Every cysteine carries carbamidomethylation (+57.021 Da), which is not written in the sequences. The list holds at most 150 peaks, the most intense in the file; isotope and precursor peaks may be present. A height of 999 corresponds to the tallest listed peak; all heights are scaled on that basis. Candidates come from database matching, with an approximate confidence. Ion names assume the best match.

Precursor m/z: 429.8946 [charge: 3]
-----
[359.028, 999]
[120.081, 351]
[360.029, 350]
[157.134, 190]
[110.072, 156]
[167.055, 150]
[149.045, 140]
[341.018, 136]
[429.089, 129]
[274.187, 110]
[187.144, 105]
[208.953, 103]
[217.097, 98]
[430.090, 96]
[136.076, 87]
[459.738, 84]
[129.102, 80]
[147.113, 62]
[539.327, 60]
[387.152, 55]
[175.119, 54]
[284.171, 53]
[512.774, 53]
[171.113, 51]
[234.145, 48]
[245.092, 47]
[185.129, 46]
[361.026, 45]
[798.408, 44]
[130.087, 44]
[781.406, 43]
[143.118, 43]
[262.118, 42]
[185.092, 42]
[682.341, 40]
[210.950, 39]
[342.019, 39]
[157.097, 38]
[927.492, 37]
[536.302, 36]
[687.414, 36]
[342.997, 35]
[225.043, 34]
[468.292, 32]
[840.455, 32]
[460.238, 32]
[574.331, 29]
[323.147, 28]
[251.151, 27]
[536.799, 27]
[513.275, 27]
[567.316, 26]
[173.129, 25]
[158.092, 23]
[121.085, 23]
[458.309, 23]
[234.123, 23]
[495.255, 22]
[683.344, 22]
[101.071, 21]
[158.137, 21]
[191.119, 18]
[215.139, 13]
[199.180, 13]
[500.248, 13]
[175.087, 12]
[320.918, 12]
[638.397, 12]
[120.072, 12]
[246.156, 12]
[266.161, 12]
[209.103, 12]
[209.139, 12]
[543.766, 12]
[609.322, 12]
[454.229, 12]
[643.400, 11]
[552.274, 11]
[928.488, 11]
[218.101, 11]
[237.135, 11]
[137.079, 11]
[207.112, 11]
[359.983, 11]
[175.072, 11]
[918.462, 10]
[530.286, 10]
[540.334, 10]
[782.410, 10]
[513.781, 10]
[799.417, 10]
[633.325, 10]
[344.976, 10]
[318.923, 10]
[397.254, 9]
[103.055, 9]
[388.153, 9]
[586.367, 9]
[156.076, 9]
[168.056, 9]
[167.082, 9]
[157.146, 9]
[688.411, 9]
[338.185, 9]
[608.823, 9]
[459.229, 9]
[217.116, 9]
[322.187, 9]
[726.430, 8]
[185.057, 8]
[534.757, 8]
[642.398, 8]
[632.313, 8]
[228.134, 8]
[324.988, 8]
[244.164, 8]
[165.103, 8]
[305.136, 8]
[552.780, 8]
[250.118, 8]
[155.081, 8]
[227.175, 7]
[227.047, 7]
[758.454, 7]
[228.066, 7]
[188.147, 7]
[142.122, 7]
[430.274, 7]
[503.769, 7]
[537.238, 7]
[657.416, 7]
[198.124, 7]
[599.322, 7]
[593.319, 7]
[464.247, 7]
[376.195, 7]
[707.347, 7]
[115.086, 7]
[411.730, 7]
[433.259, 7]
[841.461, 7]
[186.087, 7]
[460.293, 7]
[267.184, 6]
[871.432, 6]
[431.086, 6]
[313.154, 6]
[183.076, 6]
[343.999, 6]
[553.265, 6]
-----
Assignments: 157.134 -> a2 | 110.072 -> immonium H | 136.076 -> immonium Y | 459.738 -> y8++ | 129.102 -> y1-H2O | 147.113 -> y1 | 234.145 -> y2 | 185.129 -> b2 | 130.087 -> y1-NH3 | 781.406 -> y7 | 682.341 -> y6 | 460.238 -> y8++ M+1 | 567.316 -> y5 | 495.255 -> y9++ | 683.344 -> y6 M+1 | 158.137 -> a2 M+1 | 543.766 -> y10-NH3++ | 609.322 -> y11++ M+1 | 454.229 -> y4 | 552.274 -> y10++ | 137.079 -> immonium Y M+1 | 918.462 -> y8 | 782.410 -> y7 M+1 | 608.823 -> y11++ | 217.116 -> y2-NH3 | 552.780 -> y10++ M+1
Call: ALNAHVDLGYSK (firm)
Mods: none | Monoisotopic mass: 1286.6619 Da | Error: +0.1 ppm | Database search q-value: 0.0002 | From protein: NIPSNAP domain-containing protein (NIPSNAP3B, A0ABI7WQD2) | Position in protein: 167-178 | Organism: Felis catus

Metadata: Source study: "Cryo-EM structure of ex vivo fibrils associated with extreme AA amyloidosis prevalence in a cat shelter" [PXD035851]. The analysed material came from Felis catus. The sample: strain: domestic short hair; material: kidney; health: AA amyloidosis with renal failure; setting: animal shelter. The proteins underwent trypsin digestion. Mass spectrometer Q Exactive, fragmentation HCD.